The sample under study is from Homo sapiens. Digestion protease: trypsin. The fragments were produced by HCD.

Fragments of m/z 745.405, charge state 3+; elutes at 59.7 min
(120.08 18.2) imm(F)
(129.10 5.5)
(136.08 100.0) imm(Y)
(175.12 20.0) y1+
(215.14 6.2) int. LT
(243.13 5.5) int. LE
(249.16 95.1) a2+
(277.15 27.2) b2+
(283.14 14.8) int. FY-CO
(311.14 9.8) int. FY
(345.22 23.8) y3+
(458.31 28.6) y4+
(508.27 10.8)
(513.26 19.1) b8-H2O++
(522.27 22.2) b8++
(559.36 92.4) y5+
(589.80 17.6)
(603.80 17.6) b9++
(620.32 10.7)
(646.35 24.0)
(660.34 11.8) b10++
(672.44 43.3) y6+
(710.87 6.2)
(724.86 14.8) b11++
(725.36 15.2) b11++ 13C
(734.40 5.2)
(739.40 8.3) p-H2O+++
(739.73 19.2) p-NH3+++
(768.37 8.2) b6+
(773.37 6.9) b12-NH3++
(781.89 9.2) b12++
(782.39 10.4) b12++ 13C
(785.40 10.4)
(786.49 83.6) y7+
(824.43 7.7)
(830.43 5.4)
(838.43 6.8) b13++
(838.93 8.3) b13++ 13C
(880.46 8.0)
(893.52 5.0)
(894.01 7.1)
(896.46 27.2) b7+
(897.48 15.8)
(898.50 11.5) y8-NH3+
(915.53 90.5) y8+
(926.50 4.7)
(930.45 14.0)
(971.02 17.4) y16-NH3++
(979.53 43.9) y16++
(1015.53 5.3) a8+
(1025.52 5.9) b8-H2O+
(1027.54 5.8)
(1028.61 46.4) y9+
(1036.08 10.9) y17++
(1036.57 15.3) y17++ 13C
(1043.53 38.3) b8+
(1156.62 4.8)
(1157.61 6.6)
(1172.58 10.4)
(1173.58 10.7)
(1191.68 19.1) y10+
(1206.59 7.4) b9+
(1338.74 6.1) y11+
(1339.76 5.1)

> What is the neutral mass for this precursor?
Subtract 1.00728 from the m/z and multiply the result by 3: 2233.193 Da.

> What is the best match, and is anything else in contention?
YLGDRYKFYLENLTLGIR - secure

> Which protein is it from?
Signaling lymphocytic activation molecule (SLAMF1, Q13291), residues 91 to 108.

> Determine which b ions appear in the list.
b2, b6, b7, b8, b9, b10, b11, b12 and b13.

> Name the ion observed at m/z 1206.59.
Peak m/z 1206.59 -> b9+: the first 9 residues (YLGDRYKFY), charge 1+.

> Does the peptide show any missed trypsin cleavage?
The chain stayed uncut after R5 and K7, which makes 2.